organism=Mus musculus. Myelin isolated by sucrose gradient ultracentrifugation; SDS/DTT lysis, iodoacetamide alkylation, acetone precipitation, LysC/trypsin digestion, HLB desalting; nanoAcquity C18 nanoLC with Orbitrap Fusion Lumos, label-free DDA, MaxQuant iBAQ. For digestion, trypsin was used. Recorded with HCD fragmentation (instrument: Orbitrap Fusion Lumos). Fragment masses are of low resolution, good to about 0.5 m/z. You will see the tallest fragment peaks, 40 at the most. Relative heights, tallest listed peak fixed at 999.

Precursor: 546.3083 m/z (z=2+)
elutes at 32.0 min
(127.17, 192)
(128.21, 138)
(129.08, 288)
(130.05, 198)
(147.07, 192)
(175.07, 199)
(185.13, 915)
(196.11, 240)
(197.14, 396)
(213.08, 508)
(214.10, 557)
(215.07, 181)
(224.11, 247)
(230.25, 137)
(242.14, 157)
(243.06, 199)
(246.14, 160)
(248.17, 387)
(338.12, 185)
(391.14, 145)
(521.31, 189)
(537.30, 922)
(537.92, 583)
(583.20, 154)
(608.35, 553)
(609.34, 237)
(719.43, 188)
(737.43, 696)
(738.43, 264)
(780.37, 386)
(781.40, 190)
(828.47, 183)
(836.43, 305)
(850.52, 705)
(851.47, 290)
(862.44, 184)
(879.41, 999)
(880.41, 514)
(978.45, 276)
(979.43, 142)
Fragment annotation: 129.08 = y1-H2O, 147.07 = y1, 214.10 = a2, 224.11 = b2-H2O, 242.14 = b2, 246.14 = y2, 338.12 = b3-NH3, 521.31 = y4, 537.30 = precursor-H2O++, 608.35 = y5, 609.34 = y5 iso1, 719.43 = y6-H2O, 737.43 = y6, 738.43 = y6 iso1, 828.47 = b7-H2O, 850.52 = y7, 851.47 = y7 iso1
Possible sequences:
  QLLESFQVK (0.99)
Modifications: none
Molecular formula: C50H82N12O15
Calculated monoisotopic mass: 1090.6023 Da
Precursor mass error: -0.2 ppm
Bond coverage: 6 of 8
Order not shown by the fragments: Q1-L2, F6-Q7